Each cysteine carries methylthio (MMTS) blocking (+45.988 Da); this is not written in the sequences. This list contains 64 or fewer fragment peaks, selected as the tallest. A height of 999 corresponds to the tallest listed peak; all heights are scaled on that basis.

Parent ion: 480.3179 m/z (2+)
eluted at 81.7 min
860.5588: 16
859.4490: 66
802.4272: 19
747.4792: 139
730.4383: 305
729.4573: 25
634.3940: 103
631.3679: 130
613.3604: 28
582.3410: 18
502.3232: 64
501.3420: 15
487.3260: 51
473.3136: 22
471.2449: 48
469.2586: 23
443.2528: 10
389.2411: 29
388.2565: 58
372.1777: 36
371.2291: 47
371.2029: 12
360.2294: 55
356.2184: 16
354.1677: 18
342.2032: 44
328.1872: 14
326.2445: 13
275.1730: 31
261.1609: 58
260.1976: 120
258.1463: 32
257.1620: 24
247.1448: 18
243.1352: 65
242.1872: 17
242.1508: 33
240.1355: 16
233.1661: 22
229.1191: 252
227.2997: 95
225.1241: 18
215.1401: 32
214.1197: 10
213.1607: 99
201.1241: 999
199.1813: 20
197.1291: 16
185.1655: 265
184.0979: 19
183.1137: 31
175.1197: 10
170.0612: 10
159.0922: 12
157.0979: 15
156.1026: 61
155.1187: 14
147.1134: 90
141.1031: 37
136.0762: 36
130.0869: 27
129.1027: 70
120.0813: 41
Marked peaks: [(147.1134, "y1"), (275.1730, "y2"), (388.2565, "y3"), (487.3260, "y4"), (634.3940, "y5"), (747.4792, "y6"), (860.5588, "y7"), (213.1607, "b2"), (326.2445, "b3"), (473.3136, "b4"), (129.1027, "y1-H2O"), (130.0869, "y1-NH3"), (257.1620, "y2-H2O"), (258.1463, "y2-NH3"), (371.2291, "y3-NH3"), (185.1655, "a2"), (360.2294, "int IFV"), (120.0813, "Imm-F")]
Candidate: VIIFVLQK - 99%
Modifications: none | Chemical formula: C48H82N10O10 | Calculated mass: 958.6215 Da | Bond coverage: 7 of 7 | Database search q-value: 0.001 | Measured neutral mass: 958.621 Da | Residues the ladder does not order: none

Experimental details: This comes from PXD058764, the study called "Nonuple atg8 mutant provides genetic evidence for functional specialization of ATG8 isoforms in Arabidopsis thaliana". Origin (species): Arabidopsis thaliana. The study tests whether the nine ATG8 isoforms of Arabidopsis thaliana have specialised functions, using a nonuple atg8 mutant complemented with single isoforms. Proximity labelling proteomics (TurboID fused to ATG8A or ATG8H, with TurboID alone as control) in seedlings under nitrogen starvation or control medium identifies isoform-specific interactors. Sample conditions: strain: Col-0; material: seedlings, 7-day-old; extract: streptavidin pull-down of biotinylated proteins, on-bead trypsin digest. Digestion of the proteins employed trypsin. Recorded with HCD fragmentation (instrument: Orbitrap Exploris 480).